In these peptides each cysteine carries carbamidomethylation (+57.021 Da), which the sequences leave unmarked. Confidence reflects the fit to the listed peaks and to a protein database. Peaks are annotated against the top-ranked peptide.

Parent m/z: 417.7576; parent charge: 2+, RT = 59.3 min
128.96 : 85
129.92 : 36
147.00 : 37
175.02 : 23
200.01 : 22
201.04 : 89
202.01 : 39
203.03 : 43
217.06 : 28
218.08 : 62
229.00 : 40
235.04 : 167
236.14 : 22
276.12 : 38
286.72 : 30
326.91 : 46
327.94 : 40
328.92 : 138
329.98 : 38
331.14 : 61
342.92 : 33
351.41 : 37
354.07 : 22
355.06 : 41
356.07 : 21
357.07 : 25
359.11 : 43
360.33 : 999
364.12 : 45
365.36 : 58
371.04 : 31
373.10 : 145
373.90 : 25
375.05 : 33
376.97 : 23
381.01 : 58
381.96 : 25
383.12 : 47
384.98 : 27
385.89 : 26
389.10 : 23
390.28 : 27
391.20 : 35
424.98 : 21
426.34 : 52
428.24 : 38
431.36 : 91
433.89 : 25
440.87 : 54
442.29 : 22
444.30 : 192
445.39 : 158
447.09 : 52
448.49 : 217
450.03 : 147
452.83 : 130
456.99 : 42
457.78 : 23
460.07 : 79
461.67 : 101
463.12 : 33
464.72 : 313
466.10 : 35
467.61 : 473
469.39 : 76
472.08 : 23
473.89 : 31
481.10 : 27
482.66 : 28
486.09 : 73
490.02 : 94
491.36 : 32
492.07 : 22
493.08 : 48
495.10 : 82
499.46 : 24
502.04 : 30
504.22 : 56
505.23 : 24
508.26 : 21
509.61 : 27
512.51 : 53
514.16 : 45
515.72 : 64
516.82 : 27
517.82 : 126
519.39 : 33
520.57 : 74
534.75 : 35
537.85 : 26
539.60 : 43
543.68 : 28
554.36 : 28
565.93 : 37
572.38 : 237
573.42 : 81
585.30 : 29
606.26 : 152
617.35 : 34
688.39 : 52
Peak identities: y1-H2O = 128.96; y2-NH3 = 201.04; y2 = 218.08; a2 = 235.04; y3 = 331.14; y6^2 = 360.33; b3-H2O = 373.10; b3 = 391.20; y4 = 444.30; b4 = 504.22; b4 13C = 505.23; y5 = 572.38; y5 13C = 573.42; b5 = 617.35; b6 = 688.39
Peptide: DFKLIAK
Est. probability: 99%
Mods: none
Chemical formula: C40H67N9O10
Calculated monoisotopic mass: 833.5011 Da
Error: -0.5 ppm
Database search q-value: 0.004
Species: Schizosaccharomyces pombe
Cleavage: one end was not made by the enzyme
Order taken from the database: none

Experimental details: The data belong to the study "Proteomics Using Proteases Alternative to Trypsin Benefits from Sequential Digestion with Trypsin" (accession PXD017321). In terms of species, the sample is from Schizosaccharomyces pombe OY26. Mass spectrometer: LTQ Orbitrap Elite. Fragmentation method: CID. MS2 resolution: low (0.5 m/z tolerance).